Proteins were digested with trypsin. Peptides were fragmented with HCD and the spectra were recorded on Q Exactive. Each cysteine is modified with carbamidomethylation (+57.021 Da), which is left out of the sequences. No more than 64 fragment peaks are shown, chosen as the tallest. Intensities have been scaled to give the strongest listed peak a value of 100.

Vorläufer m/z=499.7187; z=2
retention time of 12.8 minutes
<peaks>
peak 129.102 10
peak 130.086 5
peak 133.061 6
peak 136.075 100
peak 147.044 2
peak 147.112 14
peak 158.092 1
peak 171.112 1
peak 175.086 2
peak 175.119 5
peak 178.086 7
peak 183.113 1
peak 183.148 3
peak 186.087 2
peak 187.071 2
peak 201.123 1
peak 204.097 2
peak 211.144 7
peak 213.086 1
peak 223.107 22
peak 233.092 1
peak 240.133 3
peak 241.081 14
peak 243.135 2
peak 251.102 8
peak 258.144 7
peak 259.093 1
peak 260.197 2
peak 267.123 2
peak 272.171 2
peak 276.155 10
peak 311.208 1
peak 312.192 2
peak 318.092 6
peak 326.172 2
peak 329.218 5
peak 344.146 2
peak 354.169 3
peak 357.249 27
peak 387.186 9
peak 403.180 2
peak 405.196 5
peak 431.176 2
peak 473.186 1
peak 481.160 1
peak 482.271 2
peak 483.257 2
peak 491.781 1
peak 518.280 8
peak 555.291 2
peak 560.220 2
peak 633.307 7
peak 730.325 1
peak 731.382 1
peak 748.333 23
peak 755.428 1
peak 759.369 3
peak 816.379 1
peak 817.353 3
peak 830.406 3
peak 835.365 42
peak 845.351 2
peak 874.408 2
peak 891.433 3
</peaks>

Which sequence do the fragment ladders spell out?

The precursor is at m/z 499.7187, its charge is 2+, and its neutral mass is 997.423 Da.

y ladder from the C-terminus, baseline water + proton = 19.018:
y1 147.112: +128.094 = K
y2 276.155: +129.043 = E
y3 405.196: +129.041 = E
y4 518.280: +113.084 = L/I
y5 633.307: +115.027 = D
y6 748.333: +115.026 = D
y7 835.365: +87.032 = S
Step from the last y ion to MH+: 163.07 = Y

b series (read from the N-terminus; start 1.007, a proton):
b2 251.102: +250.095 = a mass that would fit S + Y
b4 481.160: +230.058 = a mass that would fit D + D

The spectrum matches YSDDIEEK, whose calculated mass is 997.424 Da. The ladders do not distinguish L from I.

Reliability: firm
What each peak is: y1-H2O at 129.102 | y1-NH3 at 130.086 | Y immonium at 136.075 | y1 at 147.112 | a2 at 223.107 | b2-H2O at 233.092 | int(EE-H2O) at 241.081 | int(IE) at 243.135 | b2 at 251.102 | y2-H2O at 258.144 | int(EE) at 259.093 | y2 at 276.155 | int(SDD) at 318.092 | int(DDI) at 344.146 | y3-H2O at 387.186 | y3 at 405.196 | int(SDDI) at 431.176 | int(DDIE) at 473.186 | b4 at 481.160 | y4 at 518.280 | y5 at 633.307 | y6-H2O at 730.325 | y6 at 748.333 | y7-H2O at 817.353 | y7 at 835.365